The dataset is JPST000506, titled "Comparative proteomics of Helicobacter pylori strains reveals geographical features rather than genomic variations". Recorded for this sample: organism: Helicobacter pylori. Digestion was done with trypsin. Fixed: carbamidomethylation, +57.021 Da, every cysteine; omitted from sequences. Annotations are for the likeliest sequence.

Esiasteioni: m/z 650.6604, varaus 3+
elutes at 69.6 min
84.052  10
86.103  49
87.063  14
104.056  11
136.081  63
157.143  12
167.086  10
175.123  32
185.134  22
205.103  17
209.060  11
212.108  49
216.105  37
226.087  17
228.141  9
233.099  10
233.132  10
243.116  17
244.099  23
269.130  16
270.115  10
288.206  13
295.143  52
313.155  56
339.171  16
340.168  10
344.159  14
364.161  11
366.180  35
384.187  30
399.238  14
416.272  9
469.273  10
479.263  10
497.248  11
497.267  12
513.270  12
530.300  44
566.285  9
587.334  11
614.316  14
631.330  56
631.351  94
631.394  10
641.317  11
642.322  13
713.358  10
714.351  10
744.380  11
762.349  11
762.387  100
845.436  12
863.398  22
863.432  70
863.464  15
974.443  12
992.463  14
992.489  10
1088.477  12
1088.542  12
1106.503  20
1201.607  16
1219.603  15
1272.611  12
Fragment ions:
175.123 → y1 +R
288.206 → y2 +I
416.272 → y3 +Q
530.300 → y4 +N
631.351 → y5 +T
762.387 → y6 +M
863.432 → y7 +T
992.489 → y8 +E
1106.503 → y9 +N
1219.603 → y10 +L
185.134 → b2 +IA
399.238 → y3-NH3
513.270 → y4-NH3
614.316 → y5-NH3
744.380 → y6-H2O
845.436 → y7-H2O
974.443 → y8-H2O
1088.542 → y9-H2O
1201.607 → y10-H2O
1272.611 → y11-H2O
642.322 → b6-H2O
713.358 → b7-H2O
714.351 → b7-NH3
205.103 → int. TM-CO
233.099 → int. TM
295.143 → int. PNT-H2O
313.155 → int. PNT
344.159 → int. TNQ
384.187 → int. PNTA
497.267 → int. PNTAL
ID: IAYPNTALNETMTNQIR
Probability: 99%
PTMs: none
Formula: C83H136N24O28S
Theoretical neutral mass: 1948.9677 Da
Precursor mass error: -4.2 ppm
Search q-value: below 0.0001
Precursor neutral mass: 1948.959 Da